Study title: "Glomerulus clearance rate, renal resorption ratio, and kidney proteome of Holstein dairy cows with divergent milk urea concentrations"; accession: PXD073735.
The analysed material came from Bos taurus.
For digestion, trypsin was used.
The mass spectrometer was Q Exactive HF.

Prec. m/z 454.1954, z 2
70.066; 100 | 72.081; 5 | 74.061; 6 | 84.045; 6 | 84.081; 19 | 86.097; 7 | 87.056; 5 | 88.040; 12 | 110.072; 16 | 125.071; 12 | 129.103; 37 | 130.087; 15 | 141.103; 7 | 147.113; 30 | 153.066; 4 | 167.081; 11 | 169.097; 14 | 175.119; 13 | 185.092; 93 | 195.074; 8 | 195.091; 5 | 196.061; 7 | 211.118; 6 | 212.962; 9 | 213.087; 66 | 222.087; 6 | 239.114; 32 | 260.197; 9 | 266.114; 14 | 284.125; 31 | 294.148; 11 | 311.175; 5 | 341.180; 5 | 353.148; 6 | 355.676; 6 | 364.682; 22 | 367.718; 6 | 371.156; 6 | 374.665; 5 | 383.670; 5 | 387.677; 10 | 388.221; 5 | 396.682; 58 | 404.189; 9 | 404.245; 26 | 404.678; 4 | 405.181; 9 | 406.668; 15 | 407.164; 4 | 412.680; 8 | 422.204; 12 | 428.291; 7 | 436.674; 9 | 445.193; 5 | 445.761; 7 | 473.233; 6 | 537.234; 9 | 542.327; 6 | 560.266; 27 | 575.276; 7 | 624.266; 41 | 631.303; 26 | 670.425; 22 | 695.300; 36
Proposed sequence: DPASDQM(ox)K (prob. 0.99)
Modifications: oxidation on M7
Calculated monoisotopic mass: 906.3753 Da
Intensity explained: 70%
Bonds covered: 7 of 7
Taxon: Bos taurus
Observed mass: 906.376 Da
Order not fixed by the main ion series: none
Identified fragments:
ion	m/z
imm(P)	70.066
a2+	185.092
b2+	213.087
y7++	396.682
y5+	624.266
y1-H2O+	129.103
y6+	695.300
b3+	284.125
y1+	147.113
y5-CH4SO+	560.266
y6-CH4SO+	631.303
y7-CH4SO++	364.682
imm(K-NH3)	84.081
y1-NH3+	130.087
internal-PA	169.097
b3-H2O+	266.114
y3+	422.204
a1+	88.040
y2+	294.148
y7-H2O++	387.677
y4+	537.234
y3-NH3+	405.181
b2-H2O+	195.074
internal-PA-CO	141.103
imm(Q-NH3)	84.045
y4-CH4SO+	473.233
b4-H2O+	353.148
b4+	371.156
parent-H2O++	445.193